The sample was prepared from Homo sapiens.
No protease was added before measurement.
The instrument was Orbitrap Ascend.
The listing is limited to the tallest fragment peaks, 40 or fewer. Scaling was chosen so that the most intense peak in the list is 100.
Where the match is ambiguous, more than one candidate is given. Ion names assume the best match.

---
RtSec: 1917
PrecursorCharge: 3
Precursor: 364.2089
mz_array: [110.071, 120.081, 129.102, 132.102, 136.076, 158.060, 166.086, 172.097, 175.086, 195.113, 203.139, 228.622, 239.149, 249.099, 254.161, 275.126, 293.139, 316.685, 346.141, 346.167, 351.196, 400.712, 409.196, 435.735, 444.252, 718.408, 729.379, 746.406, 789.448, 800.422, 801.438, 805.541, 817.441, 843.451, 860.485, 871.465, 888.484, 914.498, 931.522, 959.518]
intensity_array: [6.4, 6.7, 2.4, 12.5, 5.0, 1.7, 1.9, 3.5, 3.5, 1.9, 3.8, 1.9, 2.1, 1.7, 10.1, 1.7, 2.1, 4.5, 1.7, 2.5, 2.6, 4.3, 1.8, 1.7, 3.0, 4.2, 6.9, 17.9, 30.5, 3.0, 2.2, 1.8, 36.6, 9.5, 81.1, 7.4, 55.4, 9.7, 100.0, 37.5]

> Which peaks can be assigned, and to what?
132.102 y1 +L
203.139 y2 +A
316.685 b5(2+)
746.406 b6 +N
817.441 b7 +A
888.484 b8 +A
959.518 b9 +A
239.149 b2-17
120.081 b2-17(2+)
729.379 b6-17
800.422 b7-17
400.712 b7-17(2+)
435.735 b8-18(2+)
718.408 a6
789.448 a7
860.485 a8
931.522 a9
136.076 Y immonium

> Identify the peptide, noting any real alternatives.
RVYGRNAAAL
Match probability: 99%
Runners-up: none

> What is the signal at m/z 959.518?
It is b9 at m/z 959.518: the first 9 residues (RVYGRNAAA), charge 1+.

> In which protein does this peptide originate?
Selenoprotein H (SELENOH, Q8IZQ5), residues 45 to 54.

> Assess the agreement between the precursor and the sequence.
The expected m/z is 364.2087, making the error +0.5 ppm.

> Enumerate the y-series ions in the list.
y1 and y2.